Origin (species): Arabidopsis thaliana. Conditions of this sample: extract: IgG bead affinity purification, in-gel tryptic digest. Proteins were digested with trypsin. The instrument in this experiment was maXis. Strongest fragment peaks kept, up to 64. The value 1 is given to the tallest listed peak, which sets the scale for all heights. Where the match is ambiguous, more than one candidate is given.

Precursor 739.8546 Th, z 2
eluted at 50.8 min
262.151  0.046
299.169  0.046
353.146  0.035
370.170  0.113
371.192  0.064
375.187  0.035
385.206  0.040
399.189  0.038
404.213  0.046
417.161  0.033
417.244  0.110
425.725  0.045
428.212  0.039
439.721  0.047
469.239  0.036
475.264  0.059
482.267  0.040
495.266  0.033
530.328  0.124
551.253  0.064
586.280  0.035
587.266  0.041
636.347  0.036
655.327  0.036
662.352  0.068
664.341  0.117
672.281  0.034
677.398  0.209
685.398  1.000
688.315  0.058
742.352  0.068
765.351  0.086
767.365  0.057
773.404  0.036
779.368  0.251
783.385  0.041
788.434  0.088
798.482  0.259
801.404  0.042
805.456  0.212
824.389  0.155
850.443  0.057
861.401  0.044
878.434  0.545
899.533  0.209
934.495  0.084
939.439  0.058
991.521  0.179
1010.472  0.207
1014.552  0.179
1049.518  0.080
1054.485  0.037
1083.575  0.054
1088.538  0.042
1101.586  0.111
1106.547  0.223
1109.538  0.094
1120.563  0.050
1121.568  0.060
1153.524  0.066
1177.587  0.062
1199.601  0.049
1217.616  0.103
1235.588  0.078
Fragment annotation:
mz,ion
767.365,y7
824.389,y8 +G
1010.472,y9 +W
1109.538,y10 +V
370.170,b4
469.239,b5 +V
655.327,b6 +W
375.187,y7-H2O++
353.146,b4-NH3
Candidate: (ac)-QGAAVWGGADTFTR
Match probability: 40%
Also possible: none in contention